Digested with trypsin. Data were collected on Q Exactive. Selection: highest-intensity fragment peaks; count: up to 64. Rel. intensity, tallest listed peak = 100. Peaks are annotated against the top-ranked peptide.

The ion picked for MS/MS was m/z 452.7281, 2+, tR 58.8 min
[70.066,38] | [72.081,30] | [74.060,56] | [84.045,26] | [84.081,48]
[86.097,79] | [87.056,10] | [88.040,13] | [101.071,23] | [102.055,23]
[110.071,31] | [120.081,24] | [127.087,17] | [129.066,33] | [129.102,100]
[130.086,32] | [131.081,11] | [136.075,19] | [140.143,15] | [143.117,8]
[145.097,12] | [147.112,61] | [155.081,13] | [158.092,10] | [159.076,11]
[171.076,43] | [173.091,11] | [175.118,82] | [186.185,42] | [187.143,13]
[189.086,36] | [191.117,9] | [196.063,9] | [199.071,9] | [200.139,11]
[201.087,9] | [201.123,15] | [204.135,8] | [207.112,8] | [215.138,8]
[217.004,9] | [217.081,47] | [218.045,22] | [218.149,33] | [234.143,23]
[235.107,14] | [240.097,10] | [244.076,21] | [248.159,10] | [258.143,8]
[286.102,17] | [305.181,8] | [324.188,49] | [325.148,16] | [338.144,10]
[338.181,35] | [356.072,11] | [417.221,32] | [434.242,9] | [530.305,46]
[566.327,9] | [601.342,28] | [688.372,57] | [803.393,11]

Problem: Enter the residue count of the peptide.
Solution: It has 8 residues.

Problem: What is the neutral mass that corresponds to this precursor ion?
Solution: Neutral mass = 2 × (m/z − 1.00728) = 903.442 Da.

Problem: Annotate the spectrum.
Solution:
m/z 175.12: y1
m/z 417.22: y3
m/z 530.31: y4
m/z 601.34: y5
m/z 688.37: y6
m/z 803.39: y7
m/z 217.08: b2
m/z 158.09: y1-NH3
m/z 199.07: b2-H2O
m/z 286.10: b3-H2O
m/z 74.06: a1
m/z 189.09: a2
m/z 84.05: immonium Q-NH3
m/z 86.10: immonium L/I
m/z 87.06: immonium N
m/z 88.04: immonium D
m/z 101.07: immonium Q

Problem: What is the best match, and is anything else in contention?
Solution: TDSALNQR (confident)

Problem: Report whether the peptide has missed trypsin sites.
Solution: Missed sites: 0.

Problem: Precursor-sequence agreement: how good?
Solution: The error is +0.7 ppm relative to the theoretical m/z of 452.7278.